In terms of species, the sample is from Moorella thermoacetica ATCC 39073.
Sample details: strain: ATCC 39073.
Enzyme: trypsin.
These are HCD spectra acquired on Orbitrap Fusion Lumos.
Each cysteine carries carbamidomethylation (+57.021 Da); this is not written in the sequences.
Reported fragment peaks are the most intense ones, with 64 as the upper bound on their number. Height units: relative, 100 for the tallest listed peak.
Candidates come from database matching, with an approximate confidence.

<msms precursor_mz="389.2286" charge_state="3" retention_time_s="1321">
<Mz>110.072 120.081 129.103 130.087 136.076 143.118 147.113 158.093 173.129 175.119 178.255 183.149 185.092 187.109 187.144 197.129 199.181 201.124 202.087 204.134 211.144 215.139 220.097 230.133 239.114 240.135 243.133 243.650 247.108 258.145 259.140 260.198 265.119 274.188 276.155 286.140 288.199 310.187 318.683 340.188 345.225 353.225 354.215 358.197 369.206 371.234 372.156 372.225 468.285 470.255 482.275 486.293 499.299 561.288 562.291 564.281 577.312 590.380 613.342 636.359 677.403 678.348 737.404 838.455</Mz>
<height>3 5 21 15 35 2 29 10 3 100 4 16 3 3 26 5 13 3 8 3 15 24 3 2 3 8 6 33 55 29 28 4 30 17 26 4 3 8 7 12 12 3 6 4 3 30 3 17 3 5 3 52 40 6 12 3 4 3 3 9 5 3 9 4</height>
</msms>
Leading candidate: LLTTTHPNIR [0.99]
Theoretical neutral mass: 1164.6615 Da; Backbone bonds with an ion: 6 of 9; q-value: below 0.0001; Stretches of unproven order: P7-I9
Peaks accounted for: 175.119 (y1), 499.299 (y4), 199.181 (a2), 158.093 (y1-17), 636.359 (y5), 737.404 (y6), 318.683 (y5(2+)), 470.255 (y8(2+)), 838.455 (y7), 369.206 (y6(2+)), 110.072 (H immonium), 482.275 (y4-17)